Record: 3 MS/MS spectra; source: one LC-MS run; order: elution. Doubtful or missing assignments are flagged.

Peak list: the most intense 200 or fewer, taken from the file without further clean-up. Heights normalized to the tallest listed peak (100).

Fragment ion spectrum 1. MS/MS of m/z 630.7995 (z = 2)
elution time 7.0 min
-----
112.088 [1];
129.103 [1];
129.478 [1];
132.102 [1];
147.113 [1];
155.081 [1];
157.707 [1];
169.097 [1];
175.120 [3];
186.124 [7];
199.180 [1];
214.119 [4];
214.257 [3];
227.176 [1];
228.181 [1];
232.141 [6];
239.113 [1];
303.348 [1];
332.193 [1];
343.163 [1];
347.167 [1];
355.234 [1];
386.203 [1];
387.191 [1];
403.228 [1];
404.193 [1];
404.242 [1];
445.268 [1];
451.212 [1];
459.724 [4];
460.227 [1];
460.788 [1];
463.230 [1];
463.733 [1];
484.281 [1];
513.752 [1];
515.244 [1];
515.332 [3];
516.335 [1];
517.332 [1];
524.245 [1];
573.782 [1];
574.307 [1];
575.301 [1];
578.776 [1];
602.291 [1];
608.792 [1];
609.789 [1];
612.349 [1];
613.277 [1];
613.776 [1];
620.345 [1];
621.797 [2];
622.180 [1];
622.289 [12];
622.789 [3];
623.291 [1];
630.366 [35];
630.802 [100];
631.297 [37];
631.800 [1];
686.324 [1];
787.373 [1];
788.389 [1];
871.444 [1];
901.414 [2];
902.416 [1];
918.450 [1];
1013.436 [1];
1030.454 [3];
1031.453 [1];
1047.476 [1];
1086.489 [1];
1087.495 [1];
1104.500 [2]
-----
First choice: NVENTEENRR, 0.99
Error: -0.8 ppm; Explained intensity: 57%; Termini: one end was not made by the enzyme
Peak annotations: 630.802 parent^2, 622.289 parent-17^2, 186.124 a2, 459.724 y7^2, 214.119 b2, 622.789 parent-17^2 13C, 175.120 y1, 1030.454 y8-17, 621.797 parent-18^2, 901.414 y7-17, 787.373 y6-17, 112.088 Imm-R-17, 515.244 y8-18^2, 1086.489 b9, 1031.453 y8-17 13C, 445.268 y3, 574.307 y4, 1047.476 y8, 524.245 y8^2, 573.782 y9^2, 343.163 b3, 686.324 y5-17, 623.291 parent-17^2 13C2, 1087.495 b9 13C, 902.416 y7-17 13C, 918.450 y7, 451.212 y7-17^2, 460.227 y7^2 13C

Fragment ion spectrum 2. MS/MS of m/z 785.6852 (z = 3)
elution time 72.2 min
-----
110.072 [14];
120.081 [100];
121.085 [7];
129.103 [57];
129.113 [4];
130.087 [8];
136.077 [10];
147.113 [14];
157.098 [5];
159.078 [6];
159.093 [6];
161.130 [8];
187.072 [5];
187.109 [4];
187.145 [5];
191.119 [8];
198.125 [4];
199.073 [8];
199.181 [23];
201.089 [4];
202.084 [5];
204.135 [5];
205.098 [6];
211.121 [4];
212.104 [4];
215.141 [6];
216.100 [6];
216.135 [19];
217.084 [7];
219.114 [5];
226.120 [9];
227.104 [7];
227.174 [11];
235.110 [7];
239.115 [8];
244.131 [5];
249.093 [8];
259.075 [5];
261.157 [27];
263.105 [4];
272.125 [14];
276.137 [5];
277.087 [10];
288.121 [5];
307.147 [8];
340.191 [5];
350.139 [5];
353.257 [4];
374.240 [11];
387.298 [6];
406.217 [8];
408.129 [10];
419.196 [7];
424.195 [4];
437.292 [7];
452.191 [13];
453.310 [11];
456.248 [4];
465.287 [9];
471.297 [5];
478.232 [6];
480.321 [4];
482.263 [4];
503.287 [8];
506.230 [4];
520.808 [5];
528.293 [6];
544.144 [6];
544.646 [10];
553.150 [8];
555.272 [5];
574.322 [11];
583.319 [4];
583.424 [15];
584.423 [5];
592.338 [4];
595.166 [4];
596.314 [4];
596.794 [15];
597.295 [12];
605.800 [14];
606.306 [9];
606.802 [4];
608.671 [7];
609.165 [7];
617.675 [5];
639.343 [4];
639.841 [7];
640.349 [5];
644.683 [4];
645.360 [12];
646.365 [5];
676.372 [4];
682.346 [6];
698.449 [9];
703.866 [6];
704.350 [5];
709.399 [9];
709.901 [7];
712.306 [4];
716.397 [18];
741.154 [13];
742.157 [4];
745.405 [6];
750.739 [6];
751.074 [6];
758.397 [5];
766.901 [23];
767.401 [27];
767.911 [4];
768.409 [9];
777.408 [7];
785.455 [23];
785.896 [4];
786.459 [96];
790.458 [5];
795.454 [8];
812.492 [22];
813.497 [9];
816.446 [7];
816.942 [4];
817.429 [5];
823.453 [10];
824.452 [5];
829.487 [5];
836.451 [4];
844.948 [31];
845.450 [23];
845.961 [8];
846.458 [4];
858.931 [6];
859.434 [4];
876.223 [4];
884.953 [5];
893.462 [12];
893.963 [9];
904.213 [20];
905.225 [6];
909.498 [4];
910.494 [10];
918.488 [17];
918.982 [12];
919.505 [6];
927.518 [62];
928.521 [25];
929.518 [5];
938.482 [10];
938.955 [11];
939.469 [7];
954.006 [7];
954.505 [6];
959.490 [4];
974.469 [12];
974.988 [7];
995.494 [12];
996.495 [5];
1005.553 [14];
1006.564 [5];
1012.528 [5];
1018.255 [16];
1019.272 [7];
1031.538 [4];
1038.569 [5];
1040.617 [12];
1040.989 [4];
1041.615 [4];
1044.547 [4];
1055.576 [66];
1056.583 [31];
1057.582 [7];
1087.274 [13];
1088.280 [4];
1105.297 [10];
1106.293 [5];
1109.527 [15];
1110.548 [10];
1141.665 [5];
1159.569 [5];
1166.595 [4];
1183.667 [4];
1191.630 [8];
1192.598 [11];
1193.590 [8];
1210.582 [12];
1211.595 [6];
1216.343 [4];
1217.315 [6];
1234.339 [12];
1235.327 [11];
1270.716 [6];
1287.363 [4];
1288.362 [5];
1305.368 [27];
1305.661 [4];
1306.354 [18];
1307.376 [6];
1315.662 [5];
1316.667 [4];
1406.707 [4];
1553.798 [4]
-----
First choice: M[+15.9949]EMAC[+57.0215]YFTNWSQYRPGIGK, 0.85; else MEM[+15.9949]AC[+57.0215]YFTNWSQYRPGIGK, 0.10
Too few site-determining ions to place the modification firmly.
Error: +2.4 ppm; Explained intensity: 18%; Termini: one end was not made by the enzyme
Peak annotations under the best match: 120.081 Imm-F, 129.103 y1-18, 1005.553 y9, 147.113 y1, 974.469 y16^2, 374.240 y4, 938.955 y15^2, 408.129 b3, 277.087 b2, 136.077 Imm-Y, 130.087 y1-17, 1191.630 y10, 503.287 y9^2, 249.093 a2, 777.408 y13^2, 121.085 Imm-F 13C, 159.093 Imm-W, 703.866 y12^2, 858.931 y14^2, 204.135 y2, 259.075 b2-18, 471.297 y5, 790.458 y7, 1006.564 y9 13C, 1406.707 y12, 187.109 y2-17, 1553.798 y13, 129.113 Imm-R, 596.314 y10^2, 859.434 y14^2 13C, 1305.661 y11

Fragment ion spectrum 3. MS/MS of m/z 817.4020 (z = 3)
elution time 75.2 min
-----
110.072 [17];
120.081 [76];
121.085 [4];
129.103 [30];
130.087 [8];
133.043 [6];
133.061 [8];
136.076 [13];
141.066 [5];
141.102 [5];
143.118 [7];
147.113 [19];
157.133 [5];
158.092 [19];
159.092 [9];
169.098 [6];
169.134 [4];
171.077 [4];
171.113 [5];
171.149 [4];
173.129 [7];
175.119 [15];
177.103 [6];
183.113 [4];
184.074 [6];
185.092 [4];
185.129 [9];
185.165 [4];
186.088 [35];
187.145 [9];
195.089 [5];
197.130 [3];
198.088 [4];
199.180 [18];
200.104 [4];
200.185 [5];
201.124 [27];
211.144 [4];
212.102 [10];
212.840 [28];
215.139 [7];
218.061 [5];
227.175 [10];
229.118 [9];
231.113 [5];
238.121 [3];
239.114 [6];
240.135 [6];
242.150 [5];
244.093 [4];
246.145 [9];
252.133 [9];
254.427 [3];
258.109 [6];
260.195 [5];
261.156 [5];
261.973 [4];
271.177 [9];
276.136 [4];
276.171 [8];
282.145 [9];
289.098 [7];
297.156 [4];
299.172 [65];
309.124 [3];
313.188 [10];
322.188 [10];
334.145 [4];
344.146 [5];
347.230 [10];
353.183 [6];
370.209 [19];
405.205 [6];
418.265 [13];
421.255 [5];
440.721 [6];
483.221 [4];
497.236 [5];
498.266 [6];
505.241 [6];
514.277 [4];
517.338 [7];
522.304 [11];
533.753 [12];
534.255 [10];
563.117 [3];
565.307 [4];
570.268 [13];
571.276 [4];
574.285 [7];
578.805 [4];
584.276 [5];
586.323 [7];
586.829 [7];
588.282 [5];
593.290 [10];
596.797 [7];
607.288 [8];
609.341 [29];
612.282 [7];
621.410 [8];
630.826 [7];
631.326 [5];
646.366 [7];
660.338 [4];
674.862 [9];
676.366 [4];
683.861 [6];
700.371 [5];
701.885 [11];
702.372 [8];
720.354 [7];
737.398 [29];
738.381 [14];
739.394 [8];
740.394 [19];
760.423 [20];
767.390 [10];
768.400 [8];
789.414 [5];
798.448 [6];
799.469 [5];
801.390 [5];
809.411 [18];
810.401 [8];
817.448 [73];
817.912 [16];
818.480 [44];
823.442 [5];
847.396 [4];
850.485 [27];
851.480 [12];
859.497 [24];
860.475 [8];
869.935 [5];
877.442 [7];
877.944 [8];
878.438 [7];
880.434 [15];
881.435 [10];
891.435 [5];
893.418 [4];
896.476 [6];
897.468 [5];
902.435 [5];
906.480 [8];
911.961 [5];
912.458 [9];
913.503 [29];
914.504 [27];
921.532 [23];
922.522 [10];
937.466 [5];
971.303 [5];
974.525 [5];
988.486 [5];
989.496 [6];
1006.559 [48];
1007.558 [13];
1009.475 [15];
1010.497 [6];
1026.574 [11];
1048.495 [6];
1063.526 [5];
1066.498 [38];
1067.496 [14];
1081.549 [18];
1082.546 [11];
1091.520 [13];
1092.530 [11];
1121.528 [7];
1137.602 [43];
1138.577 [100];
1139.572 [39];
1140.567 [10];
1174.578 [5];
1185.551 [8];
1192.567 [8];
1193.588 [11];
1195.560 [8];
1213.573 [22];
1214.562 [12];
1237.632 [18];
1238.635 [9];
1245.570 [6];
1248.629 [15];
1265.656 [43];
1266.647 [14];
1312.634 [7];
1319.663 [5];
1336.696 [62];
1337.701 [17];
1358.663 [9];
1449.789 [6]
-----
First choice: FLH[+57.0215]DPAAAEGFVGC[+57.0215]ALQSTVFR, 0.50; else FLHD[+57.0215]PAAAEGFVGC[+57.0215]ALQSTVFR, 0.20
Too few site-determining ions to place the modification firmly.
Peak annotations under the best match: 1138.577 y10, 120.081 Imm-F, 1139.572 y10 13C, 1066.498 b10, 609.341 y5, 737.398 y6, 850.485 y7, 1213.573 b11, 158.092 y1-17, 1081.549 y9, 1237.632 y11, 110.072 Imm-H, 175.119 y1, 880.434 b8, 1009.475 b9, 1067.496 b10 13C, 570.268 b4, 533.753 b10^2, 522.304 y4, 1082.546 y9 13C, 322.188 y2, 534.255 b10^2 13C, 1140.567 y10 13C2, 881.435 b8 13C, 313.188 internal ALQ, 1238.635 y11 13C, 607.288 b11^2, 1195.560 b11-18, 1312.634 b12, 289.098 internal GC[+57.0215]A, 720.354 b6-18, 505.241 b9^2, 133.043 Imm-C(cam), 405.205 b7^2, 440.721 b8^2, 683.861 y12-18^2, 1048.495 b10-18, 258.109 internal AEG, 240.135 internal PAA, 261.156 b2, 1063.526 y9-18, 497.236 internal PAAAEG, 421.255 y3, 121.085 Imm-F 13C, 571.276 b4 13C

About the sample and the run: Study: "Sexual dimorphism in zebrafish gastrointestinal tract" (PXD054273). The origin of the sample is Danio rerio. Conditions of this sample: material: gastrointestinal tract. Enzymatic digestion was performed using trypsin. Acquired on Q Exactive HF with HCD.